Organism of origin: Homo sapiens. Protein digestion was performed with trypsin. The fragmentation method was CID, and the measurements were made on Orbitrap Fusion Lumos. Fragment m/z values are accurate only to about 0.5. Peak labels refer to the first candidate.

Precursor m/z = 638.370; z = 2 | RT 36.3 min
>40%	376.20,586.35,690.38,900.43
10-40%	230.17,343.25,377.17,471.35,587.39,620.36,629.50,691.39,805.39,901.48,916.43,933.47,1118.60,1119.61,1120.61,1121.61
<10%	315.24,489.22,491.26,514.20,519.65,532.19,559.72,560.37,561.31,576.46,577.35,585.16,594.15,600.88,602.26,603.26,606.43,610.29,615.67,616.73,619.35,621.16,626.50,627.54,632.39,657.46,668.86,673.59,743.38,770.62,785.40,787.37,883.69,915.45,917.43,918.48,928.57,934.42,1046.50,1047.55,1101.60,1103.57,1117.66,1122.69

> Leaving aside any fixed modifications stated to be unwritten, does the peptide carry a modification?
Yes. Present: a TMT 6/10/11-plex tag on the N-terminus and a TMT 6/10/11-plex tag on K7.

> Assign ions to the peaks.
y1 +K[+229.1629] 376.20, y2 +D 491.26, y3 +Q 619.35, y4 +A 690.38, y5 +D 805.39, y6 +Q 933.47, b1 +[+229.1629]-I 343.25, b2 +Q 471.35, b3 +D 586.35, b4 +A 657.46, b5 +Q 785.40, b6 +D 900.43, y3-NH3 602.26, y5-H2O 787.37, y6-H2O 915.45, y6-NH3 916.43, a1 315.24, precursor-H2O(2+) 629.50, y1+i 377.17, b3+i 587.39, y4+i 691.39, b6+i 901.48, y6-NH3+i 917.43, y6+i 934.42

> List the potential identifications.
[+229.1629]-IQDAQDK[+229.1629] (prob. 0.99)